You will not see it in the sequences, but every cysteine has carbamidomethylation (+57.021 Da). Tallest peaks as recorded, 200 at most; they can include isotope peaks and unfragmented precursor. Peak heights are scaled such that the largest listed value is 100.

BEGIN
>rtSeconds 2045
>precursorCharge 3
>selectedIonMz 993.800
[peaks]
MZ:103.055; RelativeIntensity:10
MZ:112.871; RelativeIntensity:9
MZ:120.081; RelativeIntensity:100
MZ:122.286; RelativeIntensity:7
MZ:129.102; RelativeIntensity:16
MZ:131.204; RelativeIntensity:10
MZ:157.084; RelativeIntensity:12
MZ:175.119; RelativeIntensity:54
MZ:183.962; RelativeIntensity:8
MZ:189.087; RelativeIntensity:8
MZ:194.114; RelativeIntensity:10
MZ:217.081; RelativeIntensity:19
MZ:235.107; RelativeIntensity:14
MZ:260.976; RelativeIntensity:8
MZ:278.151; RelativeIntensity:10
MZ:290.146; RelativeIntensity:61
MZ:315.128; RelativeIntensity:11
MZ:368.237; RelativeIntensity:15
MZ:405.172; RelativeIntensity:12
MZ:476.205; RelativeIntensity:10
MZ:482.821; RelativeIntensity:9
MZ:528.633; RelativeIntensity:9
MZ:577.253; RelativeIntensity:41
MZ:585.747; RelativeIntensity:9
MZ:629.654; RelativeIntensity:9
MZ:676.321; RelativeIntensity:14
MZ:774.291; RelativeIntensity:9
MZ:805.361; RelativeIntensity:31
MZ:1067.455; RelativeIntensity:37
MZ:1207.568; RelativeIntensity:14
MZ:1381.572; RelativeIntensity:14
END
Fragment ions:
  175.119 y1 +R
  290.146 y2 +D
  405.172 y3 +D
  476.205 y4 +A
  577.253 y5 +T
  676.321 y6 +V
  805.361 y7 +E
  1067.455 y9 +FD
  1381.572 y12 +GQE
  217.081 b2 +SE
  189.087 a2
  235.107 int SF
  315.128 int GQE
  120.081 F immonium
Top candidate: SESTFKNTEISFILGQEFDEVTADDR with an M+1 precursor
Posterior probability: 0.85
Not ruled out: SESTFKN(+0.98)TEISFILGQEFDEVTADDR, probability 0.05
Chemical formula: C129H196N32O49; Intensity explained: 71%; Bonds covered: 10 of 25; Protein's organism: Homo sapiens

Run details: Sample from Homo sapiens. Tissue proteomics of breast adenocarcinoma biopsies was used to assess the functional state of cancer-associated fibroblasts by comparing tissue profiles with reference proteomes of primary mammary fibroblasts (quiescent, TGFβ- or IL-1β-treated) and a carcinoma cell line. This dataset holds the tumor-near tissue sections from three patients, cytoplasmic fractions, with repeat runs. Biopsy tissue sections fractionated (cytoplasmic fraction), digested and analysed by label-free LC-MS/MS on a Q Exactive. Conditions of this sample: material: tumor-near breast tissue section; clinical group: breast adenocarcinoma; method: label-free LC-MS/MS, Q Exactive. Proteins were digested with trypsin. Peptide fragmentation: HCD.